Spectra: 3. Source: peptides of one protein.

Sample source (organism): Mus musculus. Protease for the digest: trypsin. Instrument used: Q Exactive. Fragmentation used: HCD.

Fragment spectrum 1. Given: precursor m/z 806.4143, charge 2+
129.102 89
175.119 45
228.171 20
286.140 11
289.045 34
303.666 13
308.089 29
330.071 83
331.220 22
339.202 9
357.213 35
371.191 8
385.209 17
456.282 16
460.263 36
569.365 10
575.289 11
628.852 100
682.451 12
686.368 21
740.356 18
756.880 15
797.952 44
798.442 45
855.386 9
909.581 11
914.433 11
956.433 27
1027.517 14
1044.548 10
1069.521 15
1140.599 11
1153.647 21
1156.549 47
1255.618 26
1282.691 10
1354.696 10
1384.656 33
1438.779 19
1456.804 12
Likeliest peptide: VKEVSLTDYVSSER, very strong
Peak annotations: 175.119 y1+; 740.356 y6+; 855.386 y7+; 956.433 y8+; 1069.521 y9+; 1156.549 y10+; 1255.618 y11+; 1384.656 y12+; 756.880 y13++; 228.171 b2+; 357.213 b3+; 456.282 b4+; 339.202 b3-H2O+

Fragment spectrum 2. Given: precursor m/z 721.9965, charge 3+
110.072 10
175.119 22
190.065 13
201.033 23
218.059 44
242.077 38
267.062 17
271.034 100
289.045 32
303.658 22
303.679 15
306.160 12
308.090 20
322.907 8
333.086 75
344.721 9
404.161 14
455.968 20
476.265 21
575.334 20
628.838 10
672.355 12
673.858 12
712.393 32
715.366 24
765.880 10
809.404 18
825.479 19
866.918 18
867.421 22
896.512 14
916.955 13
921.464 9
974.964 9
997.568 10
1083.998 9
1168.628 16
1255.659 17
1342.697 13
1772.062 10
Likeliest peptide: GC(cam)DVDSTSSSGNTALHVAVMR, very strong
Peak annotations: 175.119 y1+; 306.160 y2+; 476.265 y4+; 575.334 y5+; 712.393 y6+; 825.479 y7+; 896.512 y8+; 997.568 y9+; 1168.628 y11+; 1255.659 y12+; 1342.697 y13+; 715.366 y14++; 809.404 y16++; 866.918 y17++; 218.059 b2+; 333.086 b3+; 190.065 a2+; 110.072 Imm-H; 867.421 y17++ isotope

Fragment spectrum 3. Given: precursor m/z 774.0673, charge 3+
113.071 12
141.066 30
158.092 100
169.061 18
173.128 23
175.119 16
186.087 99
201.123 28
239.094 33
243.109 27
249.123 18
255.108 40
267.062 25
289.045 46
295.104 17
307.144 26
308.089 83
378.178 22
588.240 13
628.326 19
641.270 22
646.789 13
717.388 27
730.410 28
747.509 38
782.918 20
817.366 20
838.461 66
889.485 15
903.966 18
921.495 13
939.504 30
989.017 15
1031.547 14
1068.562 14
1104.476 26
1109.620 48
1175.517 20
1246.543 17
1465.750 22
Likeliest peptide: NASAGLNQVNNQGLTPLHLAC(cam)K, very strong
Peak annotations: 307.144 y2+; 378.178 y3+; 628.326 y5+; 838.461 y7+; 939.504 y8+; 1109.620 y10+; 1465.750 y13+; 782.918 y14++; 903.966 y16++; 989.017 y18++; 186.087 b2+; 921.495 y8-H2O+; 169.061 b2-NH3+; 255.108 b3-H2O+; 158.092 a2+; 243.109 int. NQ

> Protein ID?
85/88 kDa calcium-independent phospholipase A2 (Pla2g6, P97819).

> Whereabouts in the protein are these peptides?
VKEVSLTDYVSSER (24-37), NASAGLNQVNNQGLTPLHLACK (208-229), GCDVDSTSSSGNTALHVAVMR (307-327).

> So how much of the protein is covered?
Together they cover 57 out of 807 residues (7%).